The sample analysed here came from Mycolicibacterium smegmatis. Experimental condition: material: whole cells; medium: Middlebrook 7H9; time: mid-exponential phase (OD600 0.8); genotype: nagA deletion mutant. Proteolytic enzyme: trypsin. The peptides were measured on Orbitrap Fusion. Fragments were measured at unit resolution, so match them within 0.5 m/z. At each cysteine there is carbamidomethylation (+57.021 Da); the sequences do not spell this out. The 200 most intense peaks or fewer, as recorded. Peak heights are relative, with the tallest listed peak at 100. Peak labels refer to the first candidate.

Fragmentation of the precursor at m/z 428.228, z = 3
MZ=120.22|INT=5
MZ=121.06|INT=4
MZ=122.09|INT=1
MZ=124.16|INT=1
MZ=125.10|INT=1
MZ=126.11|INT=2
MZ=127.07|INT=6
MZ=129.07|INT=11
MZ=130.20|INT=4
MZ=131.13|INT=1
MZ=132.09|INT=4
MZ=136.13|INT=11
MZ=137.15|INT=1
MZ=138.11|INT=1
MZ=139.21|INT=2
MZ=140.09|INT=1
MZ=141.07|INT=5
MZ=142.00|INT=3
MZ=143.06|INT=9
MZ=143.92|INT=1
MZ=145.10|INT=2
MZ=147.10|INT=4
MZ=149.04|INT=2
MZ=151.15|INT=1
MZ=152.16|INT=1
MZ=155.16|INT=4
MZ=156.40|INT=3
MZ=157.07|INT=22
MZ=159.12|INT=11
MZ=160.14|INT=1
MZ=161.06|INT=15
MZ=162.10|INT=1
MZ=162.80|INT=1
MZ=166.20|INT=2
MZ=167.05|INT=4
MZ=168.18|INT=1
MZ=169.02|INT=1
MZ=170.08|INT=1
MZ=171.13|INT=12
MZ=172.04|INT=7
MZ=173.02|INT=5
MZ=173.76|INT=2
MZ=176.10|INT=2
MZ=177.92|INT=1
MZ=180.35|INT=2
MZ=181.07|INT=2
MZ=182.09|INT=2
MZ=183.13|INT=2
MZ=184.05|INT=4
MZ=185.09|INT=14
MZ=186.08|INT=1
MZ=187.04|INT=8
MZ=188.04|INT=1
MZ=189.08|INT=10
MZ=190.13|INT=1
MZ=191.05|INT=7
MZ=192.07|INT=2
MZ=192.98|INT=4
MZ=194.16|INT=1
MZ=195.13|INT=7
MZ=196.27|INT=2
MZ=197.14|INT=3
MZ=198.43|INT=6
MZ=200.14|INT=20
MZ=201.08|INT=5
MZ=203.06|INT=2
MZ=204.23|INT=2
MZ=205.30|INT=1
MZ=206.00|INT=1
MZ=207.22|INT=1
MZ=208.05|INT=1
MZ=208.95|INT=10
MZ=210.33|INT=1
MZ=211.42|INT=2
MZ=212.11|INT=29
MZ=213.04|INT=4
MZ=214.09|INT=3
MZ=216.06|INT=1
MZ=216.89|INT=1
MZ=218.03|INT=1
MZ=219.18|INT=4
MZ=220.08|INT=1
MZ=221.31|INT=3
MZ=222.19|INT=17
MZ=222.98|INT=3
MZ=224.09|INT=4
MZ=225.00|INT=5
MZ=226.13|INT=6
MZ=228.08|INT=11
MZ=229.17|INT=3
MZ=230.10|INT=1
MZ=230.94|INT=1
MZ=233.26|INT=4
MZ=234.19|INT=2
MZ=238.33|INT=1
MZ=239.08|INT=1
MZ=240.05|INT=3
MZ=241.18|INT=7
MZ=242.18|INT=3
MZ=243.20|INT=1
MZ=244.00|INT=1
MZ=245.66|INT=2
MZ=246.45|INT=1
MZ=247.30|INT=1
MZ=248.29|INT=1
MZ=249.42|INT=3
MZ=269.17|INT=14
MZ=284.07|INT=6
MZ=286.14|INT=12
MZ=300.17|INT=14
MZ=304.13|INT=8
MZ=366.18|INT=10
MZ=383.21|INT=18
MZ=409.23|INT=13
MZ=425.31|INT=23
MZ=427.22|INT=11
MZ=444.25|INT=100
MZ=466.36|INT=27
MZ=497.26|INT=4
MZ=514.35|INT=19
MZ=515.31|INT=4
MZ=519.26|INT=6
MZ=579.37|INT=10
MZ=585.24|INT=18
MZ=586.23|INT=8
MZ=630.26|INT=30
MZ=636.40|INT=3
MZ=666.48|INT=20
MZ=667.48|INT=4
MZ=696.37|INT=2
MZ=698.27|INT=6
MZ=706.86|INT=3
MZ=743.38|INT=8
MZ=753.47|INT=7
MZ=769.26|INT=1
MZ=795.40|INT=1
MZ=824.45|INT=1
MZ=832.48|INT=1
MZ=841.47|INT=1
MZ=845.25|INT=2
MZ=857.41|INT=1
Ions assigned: y3 +AHR = 383.21, y3-NH3 = 366.18, a2 = 228.08, a1 or b2++ = 129.07, y1-H2O or y2++ = 157.07, y5 or b5 = 585.24
Call: RVEEALAMAHR
How sure: high
PTMs: none
Calculated mass: 1281.6612 Da
Source protein: NAD-specific glutamate dehydrogenase (gdh, A0R1C2)
Taxon: Mycolicibacterium smegmatis
Precursor neutral mass: 1281.662 Da
Residues the ladder does not order: R1-M8, A9-R11